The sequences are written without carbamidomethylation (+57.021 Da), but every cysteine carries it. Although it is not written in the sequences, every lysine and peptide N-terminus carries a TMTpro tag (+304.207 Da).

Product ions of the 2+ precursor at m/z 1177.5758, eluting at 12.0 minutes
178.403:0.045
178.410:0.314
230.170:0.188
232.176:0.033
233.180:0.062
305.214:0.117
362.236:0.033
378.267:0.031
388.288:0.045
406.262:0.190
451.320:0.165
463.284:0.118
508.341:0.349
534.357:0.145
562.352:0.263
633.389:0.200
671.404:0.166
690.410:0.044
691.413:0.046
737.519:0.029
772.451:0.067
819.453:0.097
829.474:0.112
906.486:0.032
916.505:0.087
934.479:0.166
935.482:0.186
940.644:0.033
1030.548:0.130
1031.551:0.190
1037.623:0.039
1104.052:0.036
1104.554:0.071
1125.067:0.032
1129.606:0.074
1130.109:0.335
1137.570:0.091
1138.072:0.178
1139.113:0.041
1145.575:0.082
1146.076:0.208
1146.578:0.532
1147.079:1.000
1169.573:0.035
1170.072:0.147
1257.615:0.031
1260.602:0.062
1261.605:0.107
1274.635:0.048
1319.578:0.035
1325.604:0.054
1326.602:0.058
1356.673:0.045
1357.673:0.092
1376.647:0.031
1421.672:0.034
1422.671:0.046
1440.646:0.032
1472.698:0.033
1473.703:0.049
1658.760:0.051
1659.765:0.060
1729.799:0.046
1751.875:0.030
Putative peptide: TGVAGEDM(ox)QDNSGTYGK
Certainty: 99%
Competing matches: none close
Modifications: oxidation on M8
Chemical formula: C85[13C]14H158N22[15N]4O37S
Mass error: +0.7 ppm
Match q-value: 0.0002
Protein match: Protein kinase C delta type (PRKCD, Q05655)
Observed mass: 2353.137 Da
Residues the ladder does not order: M8-Q9
Marked peaks: 508.341: y2, 562.352: b3, 633.389: b4, 406.262: b1, 935.482: b7+i, 671.404: y3, 934.479: b7, 451.320: y1, 534.357: a3, 1030.548: y7, 463.284: b2, 305.214: intact tag, 829.474: y5, 819.453: b6, 916.505: y6, 1145.575: y8, 772.451: y4, 1260.602: b10-CH4SO, 1356.673: y10-CH4SO, 690.410: b5, 906.486: a7, 378.267: a1

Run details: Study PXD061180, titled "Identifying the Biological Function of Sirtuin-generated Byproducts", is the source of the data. Sample origin: Homo sapiens. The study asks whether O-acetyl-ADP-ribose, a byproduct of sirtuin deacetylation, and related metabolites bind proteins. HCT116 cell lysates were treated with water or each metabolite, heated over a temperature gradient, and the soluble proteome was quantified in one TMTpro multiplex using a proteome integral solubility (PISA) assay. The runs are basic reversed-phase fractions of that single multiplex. Experimental condition: strain: HCT116; material: cell lysate; extract: soluble fraction after 48-58 °C heat gradient; multiplexed treatments: water control, O-acetyl-ADP-ribose, ADP-ribose, nicotinamide, NAD, AMP (1 mM each). enzyme=trypsin. Instrument: Orbitrap Fusion Lumos, HCD.